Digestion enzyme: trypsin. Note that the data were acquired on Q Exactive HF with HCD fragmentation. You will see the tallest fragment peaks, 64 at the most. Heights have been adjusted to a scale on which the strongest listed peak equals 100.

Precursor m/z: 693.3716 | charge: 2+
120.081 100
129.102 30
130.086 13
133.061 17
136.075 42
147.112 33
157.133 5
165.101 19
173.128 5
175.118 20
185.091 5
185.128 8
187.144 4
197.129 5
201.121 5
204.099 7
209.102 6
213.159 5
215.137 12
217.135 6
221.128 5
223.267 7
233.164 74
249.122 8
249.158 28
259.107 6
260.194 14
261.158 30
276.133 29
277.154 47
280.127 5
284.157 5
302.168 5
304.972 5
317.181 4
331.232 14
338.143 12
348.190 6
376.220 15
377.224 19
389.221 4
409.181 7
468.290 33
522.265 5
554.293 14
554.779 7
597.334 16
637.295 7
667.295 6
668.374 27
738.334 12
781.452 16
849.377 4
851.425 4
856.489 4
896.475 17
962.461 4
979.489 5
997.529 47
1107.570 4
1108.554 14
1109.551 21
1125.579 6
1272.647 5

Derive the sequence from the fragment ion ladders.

With m/z 693.3716 and charge 2+, the precursor has a neutral mass of 1384.729 Da.

y series | from C-terminus | start H2O + H+ (19.018):
y1 147.112: +128.094 = K
y2 260.194: +113.082 = L/I
y3 331.232: +71.038 = A
y4 468.290: +137.058 = H
y5 597.334: +129.044 = E
y6 668.374: +71.040 = A
y7 781.452: +113.078 = L/I
y8 896.475: +115.023 = D
y9 997.529: +101.054 = T
y10 1125.579: +128.050 = Q
y11 1272.647: +147.068 = F
What remains between the final y ion and the whole peptide (MH+)? 113.09 = L/I

We read the b series from the N-terminus, starting from a proton (1.007):
b2 261.158: +260.151 = possibly F + L/I
b3 389.221: +128.063 = Q

The assignment is IFQTDIAEHALK, and calculation gives its mass as 1384.735 Da. Telling L from I takes more than these masses.

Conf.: 99%
Annotation: immonium F at 120.081 | a2 at 233.164 | y9 at 997.529 | y1 at 147.112 | y4 at 468.290 | y1-H2O at 129.102 | b2 at 261.158 | internal FQ at 276.133 | y6 at 668.374 | y8 at 896.475 | y7 at 781.452 | y5 at 597.334 | y10-H2O^2+ at 554.293 | y3 at 331.232 | y2 at 260.194 | b10-H2O at 1108.554 | y1-NH3 at 130.086 | internal AEH at 338.143 | internal IA at 185.128 | internal AEHA at 409.181 | b10-H2O^2+ at 554.779 | internal HA at 209.102 | y10 at 1125.579 | internal IA-CO at 157.133 | y11 at 1272.647 | y10-H2O at 1107.570 | b3 at 389.221